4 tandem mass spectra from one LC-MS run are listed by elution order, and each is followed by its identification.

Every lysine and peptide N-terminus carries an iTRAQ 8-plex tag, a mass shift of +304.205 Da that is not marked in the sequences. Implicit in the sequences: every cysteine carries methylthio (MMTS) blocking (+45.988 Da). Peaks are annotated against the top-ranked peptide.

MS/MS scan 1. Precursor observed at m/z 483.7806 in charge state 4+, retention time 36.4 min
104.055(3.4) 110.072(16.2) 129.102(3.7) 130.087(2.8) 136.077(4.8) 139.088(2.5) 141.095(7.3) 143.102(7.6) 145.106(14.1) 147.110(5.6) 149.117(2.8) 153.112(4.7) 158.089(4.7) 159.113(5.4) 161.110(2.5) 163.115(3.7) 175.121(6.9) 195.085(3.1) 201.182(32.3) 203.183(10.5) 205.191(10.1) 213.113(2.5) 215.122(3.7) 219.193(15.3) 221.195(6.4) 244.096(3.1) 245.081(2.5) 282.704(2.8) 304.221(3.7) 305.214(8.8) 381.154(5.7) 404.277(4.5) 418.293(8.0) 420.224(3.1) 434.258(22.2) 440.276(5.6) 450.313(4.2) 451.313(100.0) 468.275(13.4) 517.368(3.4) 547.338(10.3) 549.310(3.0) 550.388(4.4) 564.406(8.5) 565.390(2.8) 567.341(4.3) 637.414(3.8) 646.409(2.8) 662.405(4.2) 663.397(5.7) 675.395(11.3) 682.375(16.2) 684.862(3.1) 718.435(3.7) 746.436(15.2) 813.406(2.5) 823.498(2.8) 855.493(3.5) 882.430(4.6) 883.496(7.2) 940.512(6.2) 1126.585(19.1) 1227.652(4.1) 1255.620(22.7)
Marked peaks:
| m/z | ion |
|---|---|
| 451.313 | y1 |
| 1255.620 | b9 |
| 434.258 | b1 |
| 1126.585 | b8 |
| 110.072 | H immonium |
| 746.436 | b4 |
| 675.395 | b3 |
| 547.338 | b2 |
| 305.214 | intact tag |
| 564.406 | y2 |
| 883.496 | b5 |
| 940.512 | b6 |
| 381.154 | internal HGAD |
| 718.435 | a4 |
| 855.493 | a5 |
| 684.862 | b10 2+ |
| 195.085 | internal HG |
| 282.704 | y2 2+ |
Call: ELQAHGADELLK
Reliability: very strong
Chemical formula: C71[13C]14H142N22[15N]2O26
Explained intensity: 49%
Bonds covered: 10 of 11
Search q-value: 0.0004
Protein: Actin-related protein 2/3 complex subunit 2 (ARPC2, O15144)
Protein's organism: Homo sapiens

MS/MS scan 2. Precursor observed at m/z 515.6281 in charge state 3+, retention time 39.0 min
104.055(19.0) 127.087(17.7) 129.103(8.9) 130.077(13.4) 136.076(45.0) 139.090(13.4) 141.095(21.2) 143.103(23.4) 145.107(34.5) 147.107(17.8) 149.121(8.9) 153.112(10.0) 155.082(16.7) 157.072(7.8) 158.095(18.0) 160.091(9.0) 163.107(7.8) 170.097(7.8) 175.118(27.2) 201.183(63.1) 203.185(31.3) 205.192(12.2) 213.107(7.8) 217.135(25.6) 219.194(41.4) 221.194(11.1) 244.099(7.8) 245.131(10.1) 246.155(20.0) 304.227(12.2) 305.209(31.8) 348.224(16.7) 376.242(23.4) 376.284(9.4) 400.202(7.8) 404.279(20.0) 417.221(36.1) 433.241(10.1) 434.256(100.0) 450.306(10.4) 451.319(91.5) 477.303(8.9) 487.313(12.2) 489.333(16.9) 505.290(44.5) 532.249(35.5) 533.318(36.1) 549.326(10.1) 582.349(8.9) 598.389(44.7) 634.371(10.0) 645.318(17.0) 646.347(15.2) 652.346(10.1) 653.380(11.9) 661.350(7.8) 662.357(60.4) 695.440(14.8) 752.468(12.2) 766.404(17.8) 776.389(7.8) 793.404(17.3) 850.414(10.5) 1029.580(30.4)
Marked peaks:
| m/z | ion |
|---|---|
| 434.256 | b1 |
| 451.319 | y1 |
| 662.357 | b3 |
| 598.389 | y2 |
| 533.318 | b2 |
| 104.055 | M immonium |
| 793.404 | b4 |
| 348.224 | y3 2+ |
| 695.440 | y3 |
| 752.468 | y4 |
| 850.414 | b5 |
| 634.371 | a3 |
Call: EVEMGPFK
Reliability: strong
Chemical formula: C56[13C]14H113N15[15N]2O19S
Explained intensity: 31%
Bonds covered: 7 of 7
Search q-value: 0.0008

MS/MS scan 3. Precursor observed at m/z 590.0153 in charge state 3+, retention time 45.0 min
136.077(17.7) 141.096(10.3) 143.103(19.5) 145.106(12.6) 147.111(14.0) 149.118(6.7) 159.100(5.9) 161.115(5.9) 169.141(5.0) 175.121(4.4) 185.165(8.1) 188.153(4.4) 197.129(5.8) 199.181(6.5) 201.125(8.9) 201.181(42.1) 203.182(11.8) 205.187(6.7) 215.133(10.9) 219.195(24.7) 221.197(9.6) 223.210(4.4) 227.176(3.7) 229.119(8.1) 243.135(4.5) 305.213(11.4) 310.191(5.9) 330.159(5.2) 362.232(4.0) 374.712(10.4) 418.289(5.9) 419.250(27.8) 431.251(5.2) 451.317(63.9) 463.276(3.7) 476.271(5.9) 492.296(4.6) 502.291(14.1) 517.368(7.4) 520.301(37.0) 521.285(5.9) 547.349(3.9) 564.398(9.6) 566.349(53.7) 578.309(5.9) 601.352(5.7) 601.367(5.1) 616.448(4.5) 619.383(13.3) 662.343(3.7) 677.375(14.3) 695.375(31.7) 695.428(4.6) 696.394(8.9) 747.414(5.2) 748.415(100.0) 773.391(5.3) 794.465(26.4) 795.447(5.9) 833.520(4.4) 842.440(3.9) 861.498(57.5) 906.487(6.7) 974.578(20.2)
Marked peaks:
| m/z | ion |
|---|---|
| 748.415 | b4 |
| 451.317 | y1 |
| 861.498 | b5 |
| 566.349 | y2 |
| 520.301 | b2 |
| 695.375 | y3 |
| 419.250 | b1 |
| 794.465 | y4 |
| 974.578 | b6 |
| 677.375 | y3-H2O |
| 502.291 | b2-H2O |
| 619.383 | b3 |
| 305.213 | intact tag |
| 201.125 | internal TV |
| 229.119 | internal VE |
| 199.181 | internal LL-CO |
| 601.367 | b3-H2O |
| 243.135 | internal EL |
| 227.176 | internal LL |
Call: NTVELLVEDK
Reliability: very strong
Chemical formula: C64[13C]14H134N18[15N]2O25
Explained intensity: 58%
Bonds covered: 9 of 9
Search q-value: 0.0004
Protein: Filamin-B (FLNB, O75369)
Protein's organism: Homo sapiens

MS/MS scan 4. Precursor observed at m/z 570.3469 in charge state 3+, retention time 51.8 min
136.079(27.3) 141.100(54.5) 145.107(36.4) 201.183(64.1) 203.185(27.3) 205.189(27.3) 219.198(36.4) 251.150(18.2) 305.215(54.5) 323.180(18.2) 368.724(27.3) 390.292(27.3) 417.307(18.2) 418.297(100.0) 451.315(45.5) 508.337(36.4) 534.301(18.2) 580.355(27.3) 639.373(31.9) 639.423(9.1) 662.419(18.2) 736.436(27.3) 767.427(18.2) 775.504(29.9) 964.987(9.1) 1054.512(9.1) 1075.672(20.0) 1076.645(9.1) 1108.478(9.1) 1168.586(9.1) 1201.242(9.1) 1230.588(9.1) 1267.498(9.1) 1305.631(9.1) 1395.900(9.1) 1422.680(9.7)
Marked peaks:
| m/z | ion |
|---|---|
| 418.297 | b1 |
| 305.215 | intact tag |
| 451.315 | y1 |
| 508.337 | y2 |
| 639.373 | y3 |
| 775.504 | b4 |
| 368.724 | y4 2+ |
| 736.436 | y4 |
| 662.419 | b3 |
Call: LPFLPTPMGK
Reliability: very strong
Chemical formula: C67[13C]14H133N17[15N]2O18S
Explained intensity: 40%
Bonds covered: 7 of 9
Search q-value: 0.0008
Protein: 2-hydroxyacyl-CoA lyase 1 (HACL1, Q9UJ83)
Protein's organism: Homo sapiens

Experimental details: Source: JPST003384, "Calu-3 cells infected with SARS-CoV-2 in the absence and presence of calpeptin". The sample is from Homo sapiens. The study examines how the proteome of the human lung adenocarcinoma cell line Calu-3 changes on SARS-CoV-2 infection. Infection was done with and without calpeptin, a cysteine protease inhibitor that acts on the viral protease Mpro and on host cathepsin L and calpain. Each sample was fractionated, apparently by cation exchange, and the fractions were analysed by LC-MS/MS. Experimental condition: strain: Calu-3; material: cells. The proteins underwent trypsin digestion. Measurements were performed with TripleTOF 5600 as the instrument.